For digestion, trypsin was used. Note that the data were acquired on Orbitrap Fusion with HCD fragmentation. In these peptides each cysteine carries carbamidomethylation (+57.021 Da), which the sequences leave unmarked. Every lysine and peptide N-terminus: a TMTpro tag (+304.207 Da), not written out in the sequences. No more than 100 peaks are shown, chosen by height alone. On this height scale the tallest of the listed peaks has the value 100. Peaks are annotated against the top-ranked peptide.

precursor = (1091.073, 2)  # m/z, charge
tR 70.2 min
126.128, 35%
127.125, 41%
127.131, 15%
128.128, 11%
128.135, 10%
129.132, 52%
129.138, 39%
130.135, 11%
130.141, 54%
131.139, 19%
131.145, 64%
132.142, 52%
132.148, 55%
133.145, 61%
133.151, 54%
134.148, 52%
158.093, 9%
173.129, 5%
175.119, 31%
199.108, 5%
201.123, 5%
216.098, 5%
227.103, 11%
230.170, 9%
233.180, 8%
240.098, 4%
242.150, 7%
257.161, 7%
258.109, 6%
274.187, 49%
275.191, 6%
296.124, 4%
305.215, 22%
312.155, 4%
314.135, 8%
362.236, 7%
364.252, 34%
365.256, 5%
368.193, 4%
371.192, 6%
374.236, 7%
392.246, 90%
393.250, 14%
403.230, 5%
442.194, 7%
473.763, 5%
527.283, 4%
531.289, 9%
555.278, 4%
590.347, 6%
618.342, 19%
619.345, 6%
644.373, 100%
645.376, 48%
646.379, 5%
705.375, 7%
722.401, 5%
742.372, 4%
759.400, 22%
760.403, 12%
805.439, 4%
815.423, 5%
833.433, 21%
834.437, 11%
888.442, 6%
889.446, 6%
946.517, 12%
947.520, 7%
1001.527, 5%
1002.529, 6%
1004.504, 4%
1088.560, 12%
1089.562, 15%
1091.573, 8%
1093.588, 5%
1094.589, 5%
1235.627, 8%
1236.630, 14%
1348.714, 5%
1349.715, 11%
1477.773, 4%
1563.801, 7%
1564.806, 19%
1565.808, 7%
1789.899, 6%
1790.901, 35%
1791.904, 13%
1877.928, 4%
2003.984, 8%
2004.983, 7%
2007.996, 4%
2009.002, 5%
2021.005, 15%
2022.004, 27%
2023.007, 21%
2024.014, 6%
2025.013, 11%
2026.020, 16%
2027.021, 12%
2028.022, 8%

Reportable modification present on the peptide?
No, none.

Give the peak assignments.
175.119 is y1 +R | 274.187 is y2 +V | 403.230 is y3 +E | 531.289 is y4 +Q | 644.373 is y5 +I | 759.400 is y6 +D | 888.442 is y7 +E | 1001.527 is y8 +I | 1088.560 is y9 +S | 1235.627 is y10 +F | 1348.714 is y11 +L | 1563.801 is y13 +SQ | 1789.899 is y15 +PE | 392.246 is b1 +S | 618.342 is b3 +PE | 705.375 is b4 +S | 833.433 is b5 +Q | 946.517 is b6 +L | 1093.588 is b7 +F | 158.093 is y1-NH3 | 257.161 is y2-NH3 | 742.372 is y6-NH3 | 815.423 is b5-H2O | 364.252 is a1 | 590.347 is a3 | 805.439 is a5 | 173.129 is int SI-CO | 199.108 is int PE-CO | 201.123 is int SI | 216.098 is int SQ | 227.103 is int PE | 240.098 is int QE-H2O | 242.150 is int QL | 258.109 is int QE | 296.124 is int PES-H2O | 314.135 is int PES | 371.192 is int IQE | 442.194 is int PESQ | 555.278 is int PESQL | 305.215 is intact tag | 126.128 is reporter | 127.125 is reporter | 127.131 is reporter | 128.128 is reporter | 128.135 is reporter | 129.132 is reporter | 129.138 is reporter | 130.135 is reporter | 130.141 is reporter | 131.139 is reporter | 131.145 is reporter | 132.142 is reporter | 132.148 is reporter | 133.145 is reporter | 133.151 is reporter | 134.148 is reporter | 275.191 is y2 isotope | 365.256 is a1 isotope | 393.250 is b1 isotope | 619.345 is b3 isotope | 645.376 is y5 isotope | 646.379 is y5 2nd isotope | 760.403 is y6 isotope | 834.437 is b5 isotope | 889.446 is y7 isotope | 947.520 is b6 isotope | 1002.529 is y8 isotope | 1089.562 is y9 isotope | 1094.589 is b7 isotope

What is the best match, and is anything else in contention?
SPESQLFSIEDIQEVR - very high, 99%

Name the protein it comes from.
1-phosphatidylinositol 4,5-bisphosphate phosphodiesterase delta-1 (Plcd1, P10688), residues 61 to 76.